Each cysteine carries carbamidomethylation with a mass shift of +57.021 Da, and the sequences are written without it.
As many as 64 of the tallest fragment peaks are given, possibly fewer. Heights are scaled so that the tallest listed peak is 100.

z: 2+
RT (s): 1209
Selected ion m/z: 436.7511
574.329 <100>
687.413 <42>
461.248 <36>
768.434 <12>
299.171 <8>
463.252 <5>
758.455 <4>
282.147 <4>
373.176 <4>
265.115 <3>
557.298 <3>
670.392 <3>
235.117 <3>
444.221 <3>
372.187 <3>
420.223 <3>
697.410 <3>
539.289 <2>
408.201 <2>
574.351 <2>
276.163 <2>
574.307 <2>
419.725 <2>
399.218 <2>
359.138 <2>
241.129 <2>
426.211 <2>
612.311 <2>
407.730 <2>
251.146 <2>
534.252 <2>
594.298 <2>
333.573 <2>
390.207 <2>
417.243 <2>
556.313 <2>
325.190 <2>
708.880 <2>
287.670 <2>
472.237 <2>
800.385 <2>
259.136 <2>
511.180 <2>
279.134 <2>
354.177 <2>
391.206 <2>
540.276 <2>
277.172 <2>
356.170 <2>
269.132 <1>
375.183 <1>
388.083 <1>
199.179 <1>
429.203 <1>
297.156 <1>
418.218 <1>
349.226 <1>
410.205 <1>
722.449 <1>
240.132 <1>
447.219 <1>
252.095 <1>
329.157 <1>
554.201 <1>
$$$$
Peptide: NAILANTR
Match probability: 0.99
Modifications: none
Molecular formula: C36H65N13O12
Calculated mass: 871.4876 Da
Mass error: +0.1 ppm
Protein: TonB-dependent outer membrane receptor ChvT (chvT, A0A0H3CCA6)
Location: 443-450
Observed mass: 871.488 Da
Order not fixed by the main ion series: T7-R8
Annotation: y2-NH3 = 259.136, y2 = 276.163, b3-NH3 = 282.147, y5²⁺ = 287.670, b3 = 299.171, y3-NH3 = 373.176, y3 = 390.207, y4-NH3 = 444.221, y4 = 461.248, y5-H2O = 556.313, y5-NH3 = 557.298, y5 = 574.329, y6-NH3 = 670.392, y6 = 687.413, y7 = 758.455

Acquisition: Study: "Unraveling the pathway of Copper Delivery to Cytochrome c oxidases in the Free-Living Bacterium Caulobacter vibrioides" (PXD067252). Taxonomy: Caulobacter vibrioides NA1000. The sample: strain: NA1000; material: whole cells. Proteolytic enzyme: trypsin. Instrument | timsTOF Pro.